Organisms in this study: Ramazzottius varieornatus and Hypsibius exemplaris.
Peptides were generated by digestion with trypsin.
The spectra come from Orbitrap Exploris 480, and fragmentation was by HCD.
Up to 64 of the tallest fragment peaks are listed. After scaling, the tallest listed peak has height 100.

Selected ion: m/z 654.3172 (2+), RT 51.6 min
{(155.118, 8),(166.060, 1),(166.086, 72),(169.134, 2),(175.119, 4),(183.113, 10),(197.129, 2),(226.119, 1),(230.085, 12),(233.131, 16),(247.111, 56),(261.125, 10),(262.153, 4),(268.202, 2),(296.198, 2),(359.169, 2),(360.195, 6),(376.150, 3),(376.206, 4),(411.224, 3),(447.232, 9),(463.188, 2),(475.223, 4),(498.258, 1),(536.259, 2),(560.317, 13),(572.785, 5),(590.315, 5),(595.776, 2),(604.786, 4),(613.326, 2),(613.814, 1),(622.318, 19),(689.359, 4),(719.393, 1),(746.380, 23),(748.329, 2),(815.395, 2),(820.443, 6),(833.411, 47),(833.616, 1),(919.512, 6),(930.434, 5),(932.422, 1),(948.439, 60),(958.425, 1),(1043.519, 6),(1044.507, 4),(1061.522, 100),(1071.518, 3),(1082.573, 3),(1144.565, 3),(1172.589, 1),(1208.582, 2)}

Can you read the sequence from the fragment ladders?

The uncharged mass of the precursor at m/z 654.3172 (2+) is 1306.620 Da.

From a start of water plus a proton (19.018), the y ions read from the C-terminal end:
y1 175.119: +156.101 = R
y2 262.153: +87.034 = S
y4 447.232: +185.079 = a gap consistent with A + N, or G + Q
y5 560.317: +113.085 = L/I
y6 689.359: +129.042 = E
y7 746.380: +57.021 = G
y8 833.411: +87.031 = S
y9 948.439: +115.028 = D
y10 1061.522: +113.083 = L/I
Delta mass, final y ion to intact peptide (MH+): 246.11 = a gap consistent with M(+15.99) + V

Beginning at a proton (1.007), read the b ions from the N-terminus:
b2 247.111: +246.104 = a gap consistent with M(+15.99) + V
b3 360.195: +113.084 = L/I
b4 475.223: +115.028 = D

From these steps alone: <gap 246.104>LDSGEL<gap 185.079>SR. Mass does not tell L from I, so L stands for either.

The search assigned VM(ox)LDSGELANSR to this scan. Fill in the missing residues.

246.104 = VM(ox) (calculated 246.104)
185.079 = AN (calculated 185.080)
Its calculated mass is 1306.619 Da, and the precursor gives 1306.620.

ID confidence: 99%
Fragment ions:
y1: 175.119
y2: 262.153
y4: 447.232
y5: 560.317
y6: 689.359
y7: 746.380
y8: 833.411
y9: 948.439
y10: 1061.522
y11(2+): 604.786
b2: 247.111
b3: 360.195
b4: 475.223
y3-17: 359.169
y8-18: 815.395
y9-18: 930.434
y10-18: 1043.519
y11-64: 1144.565
y11-64(2+): 572.785
y11-18(2+): 595.776
b2-64: 183.113
b3-64: 296.198
b4-64: 411.224
b5-64: 498.258
precursor-64(2+): 622.318
internal M(ox)L-28: 233.131
internal M(ox)L: 261.125
internal M(ox)LDS: 463.188